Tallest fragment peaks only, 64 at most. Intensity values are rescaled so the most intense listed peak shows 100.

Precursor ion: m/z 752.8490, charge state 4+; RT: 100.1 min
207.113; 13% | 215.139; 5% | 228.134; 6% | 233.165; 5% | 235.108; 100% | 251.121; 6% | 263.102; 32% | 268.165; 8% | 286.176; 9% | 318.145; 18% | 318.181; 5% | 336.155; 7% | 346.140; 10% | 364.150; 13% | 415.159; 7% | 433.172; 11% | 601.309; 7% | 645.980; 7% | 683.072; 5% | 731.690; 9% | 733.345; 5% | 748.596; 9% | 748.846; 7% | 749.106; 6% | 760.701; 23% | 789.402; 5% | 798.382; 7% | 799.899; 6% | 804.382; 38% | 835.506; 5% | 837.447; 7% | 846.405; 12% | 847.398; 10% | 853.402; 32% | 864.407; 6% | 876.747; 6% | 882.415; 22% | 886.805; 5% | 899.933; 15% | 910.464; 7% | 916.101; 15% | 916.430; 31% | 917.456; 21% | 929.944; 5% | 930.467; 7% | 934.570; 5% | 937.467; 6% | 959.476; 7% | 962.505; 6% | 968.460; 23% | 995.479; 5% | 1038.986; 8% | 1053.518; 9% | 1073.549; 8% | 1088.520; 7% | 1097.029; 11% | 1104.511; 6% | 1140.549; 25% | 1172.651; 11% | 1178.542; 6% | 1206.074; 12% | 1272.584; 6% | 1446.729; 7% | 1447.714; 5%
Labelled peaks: a2 (235.108), b2 (263.102), a3 (336.155), b3-H2O (346.140), b3 (364.150), b4-H2O (433.172), y16³⁺ (645.980), y19³⁺ (731.690), y6 (733.345), precursor-NH3⁴⁺ (748.596), precursor-NH3⁴⁺ isotope (748.846), y20³⁺ (760.701), y13²⁺ (799.899), y21³⁺ (804.382), y22³⁺ (853.402), y14²⁺ (864.407), y23³⁺ (882.415), y15²⁺ (899.933), y24³⁺ (916.101), y24³⁺ isotope (916.430), y16²⁺ (968.460), y18²⁺ (1053.518), y19-NH3²⁺ (1088.520), y19²⁺ (1097.029), y20²⁺ (1140.549), y21²⁺ (1206.074), b22-NH3²⁺ (1272.584)
Interpretation: DFTSFMSSGIHAEGEKYQFLREEDGK
P(correct): 90%
Competing matches: none found
Modifications: none
Calculated mass: 3007.3658 Da
Intensity explained: 64%
Backbone bonds with an ion: 12 of 25
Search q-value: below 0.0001
Organism: Nematostella vectensis
Neutral mass: 3007.367 Da
Order not fixed by the main ion series: D1-F2, G9-I10, G14-L20, R21-K26

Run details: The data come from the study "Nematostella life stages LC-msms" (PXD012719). Derived from Nematostella vectensis. Proteins were subjected to digestion with trypsin. Fragment spectra were generated by HCD and measured on Q Exactive.